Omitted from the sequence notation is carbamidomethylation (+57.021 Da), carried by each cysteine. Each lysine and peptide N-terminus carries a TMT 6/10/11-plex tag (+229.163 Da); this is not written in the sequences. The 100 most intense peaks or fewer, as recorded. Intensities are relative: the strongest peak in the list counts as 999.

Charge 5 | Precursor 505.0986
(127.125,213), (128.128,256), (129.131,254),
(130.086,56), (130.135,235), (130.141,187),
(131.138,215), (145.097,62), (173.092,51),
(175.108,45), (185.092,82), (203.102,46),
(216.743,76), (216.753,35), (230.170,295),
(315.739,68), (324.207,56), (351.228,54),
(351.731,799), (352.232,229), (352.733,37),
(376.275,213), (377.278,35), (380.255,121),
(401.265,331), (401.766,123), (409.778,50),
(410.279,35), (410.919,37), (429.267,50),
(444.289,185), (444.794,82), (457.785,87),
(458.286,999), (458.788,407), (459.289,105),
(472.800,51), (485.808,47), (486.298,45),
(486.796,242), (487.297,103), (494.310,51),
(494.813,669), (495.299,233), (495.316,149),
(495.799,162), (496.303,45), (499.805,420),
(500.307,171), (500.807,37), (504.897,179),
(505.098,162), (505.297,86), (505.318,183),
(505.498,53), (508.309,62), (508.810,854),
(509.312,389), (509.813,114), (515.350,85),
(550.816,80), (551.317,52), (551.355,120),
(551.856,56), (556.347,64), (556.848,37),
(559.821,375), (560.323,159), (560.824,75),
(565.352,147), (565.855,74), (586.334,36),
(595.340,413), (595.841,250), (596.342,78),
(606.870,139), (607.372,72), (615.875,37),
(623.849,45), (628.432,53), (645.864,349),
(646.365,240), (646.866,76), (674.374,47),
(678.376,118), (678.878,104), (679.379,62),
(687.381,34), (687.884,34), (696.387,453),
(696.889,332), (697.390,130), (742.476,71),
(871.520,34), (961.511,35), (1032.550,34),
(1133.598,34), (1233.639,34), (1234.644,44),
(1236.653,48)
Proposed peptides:
* KDVNTLTTAETENLRK as its M+1 isotope: 0.99
Formula: C100[13C]12H193N26[15N]3O35 | Intensity explained: 81% | Bond coverage: 11 of 15 | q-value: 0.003 | Precursor neutral mass: 2520.457 Da (M+1 peak)
Peak annotations: y1 = 376.275 | y4++ = 380.255 | y6++ = 495.299 | y7++ = 559.821 | y8++ = 595.340 | y9++ = 645.864 | y10++ = 696.387 | b2++ = 351.731 | b3++ = 401.265 | b4++ = 458.286 | b5++ = 508.810 | b6++ = 565.352 | b7++ = 615.875 | y2-NH3 = 515.350 | y3-NH3 = 628.432 | y4-NH3 = 742.476 | y5-NH3 = 871.520 | y6-H2O++ = 486.298 | y7-H2O++ = 550.816 | y8-H2O++ = 586.334 | y10-H2O++ = 687.381 | b5-H2O++ = 499.805 | b6-H2O++ = 556.347 | b7-H2O++ = 606.870 | prec^5 = 504.897 | int TA-CO = 145.097 | int TA = 173.092 | int TT-CO = 175.108 | int TT-H2O = 185.092 | int TT = 203.102 | cleaved tag = 230.170 | reporter ion = 127.125 | reporter ion = 128.128 | reporter ion = 129.131 | reporter ion = 130.135 | reporter ion = 130.141 | reporter ion = 131.138 | b2++ isotope = 352.232 | b2++ 2nd isotope = 352.733 | y1 isotope = 377.278 | b3++ isotope = 401.766 | b4++ isotope = 458.788 | b4++ 2nd isotope = 459.289 | y6-H2O++ isotope = 486.796 | y6-H2O++ 2nd isotope = 487.297 | y6++ isotope = 495.799 | y6++ 2nd isotope = 496.303 | b5-H2O++ isotope = 500.307 | b5-H2O++ 2nd isotope = 500.807 | prec^5 isotope = 505.098 | prec^5 2nd isotope = 505.297 | prec^5 3rd isotope = 505.498 | b5++ isotope = 509.312 | b5++ 2nd isotope = 509.813 | y7-H2O++ isotope = 551.317 | b6-H2O++ isotope = 556.848 | y7++ isotope = 560.323 | y7++ 2nd isotope = 560.824 | b6++ isotope = 565.855 | y8++ isotope = 595.841 | y8++ 2nd isotope = 596.342 | b7-H2O++ isotope = 607.372 | y9++ isotope = 646.365 | y9++ 2nd isotope = 646.866 | y10-H2O++ isotope = 687.884 | y10++ isotope = 696.889 | y10++ 2nd isotope = 697.390

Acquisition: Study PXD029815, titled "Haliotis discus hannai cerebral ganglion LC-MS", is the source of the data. The sample was taken from Haliotis discus hannai. Experimental condition: run type: fraction series; material: cerebral ganglion; time of day: 00:00 (group D) and 12:00 (group L) mixed in TMT set. Proteins were digested with trypsin. MS instrument: LTQ FT | fragmentation: HCD.